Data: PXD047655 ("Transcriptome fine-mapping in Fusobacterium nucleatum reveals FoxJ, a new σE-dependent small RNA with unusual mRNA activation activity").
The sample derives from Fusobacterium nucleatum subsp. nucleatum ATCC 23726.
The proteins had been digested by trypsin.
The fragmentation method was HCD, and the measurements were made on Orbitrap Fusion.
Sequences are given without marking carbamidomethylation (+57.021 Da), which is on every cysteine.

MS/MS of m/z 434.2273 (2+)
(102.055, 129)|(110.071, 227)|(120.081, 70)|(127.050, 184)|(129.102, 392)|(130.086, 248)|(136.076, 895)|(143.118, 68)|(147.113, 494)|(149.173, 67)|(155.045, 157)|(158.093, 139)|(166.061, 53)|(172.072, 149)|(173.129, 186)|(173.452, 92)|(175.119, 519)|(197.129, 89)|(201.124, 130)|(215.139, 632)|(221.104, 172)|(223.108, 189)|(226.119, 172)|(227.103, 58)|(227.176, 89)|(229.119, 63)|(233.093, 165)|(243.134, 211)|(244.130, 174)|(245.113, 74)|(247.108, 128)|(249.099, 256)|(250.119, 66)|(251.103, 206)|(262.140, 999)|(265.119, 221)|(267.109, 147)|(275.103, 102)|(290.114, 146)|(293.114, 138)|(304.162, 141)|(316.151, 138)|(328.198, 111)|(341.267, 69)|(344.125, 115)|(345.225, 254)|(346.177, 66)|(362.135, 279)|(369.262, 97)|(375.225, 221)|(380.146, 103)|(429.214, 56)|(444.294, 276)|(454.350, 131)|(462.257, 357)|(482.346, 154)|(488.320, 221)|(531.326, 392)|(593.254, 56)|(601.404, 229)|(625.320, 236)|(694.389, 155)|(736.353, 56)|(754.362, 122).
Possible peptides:
1. IEYSIDK [0.99]
Modified residues: none | Elemental formula: C39H62N8O14 | Theoretical neutral mass: 866.4385 Da | Precursor mass error: +1.7 ppm | Bonds covered: 6 of 6 | Source protein: Cytidylyltransferase (spsF, D5RFG0) | Position in protein: 547-553 | Taxon: Fusobacterium nucleatum | Precursor neutral mass: 866.440 Da | Residues whose order the peaks leave open: none
Fragment annotation: 102.06: Imm-E, 129.10: y1-H2O, 130.09: y1-NH3, 136.08: Imm-Y, 147.11: y1, 215.14: a2, 243.13: b2, 244.13: y2-H2O, 245.11: y2-NH3, 262.14: y2, 304.16: y5-H2O++, 316.15: internal SID, 362.14: internal EYS-H2O, 375.23: y3, 380.15: internal EYS, 462.26: y4, 625.32: y5, 736.35: y6-H2O, 754.36: y6
Probable second peptide in the scan: GNYSVGLR (2+, m/z 433.23): 172.07: b2, 175.12: y1, 345.23: y3, 444.29: y4, 531.33: y5, 694.39: y6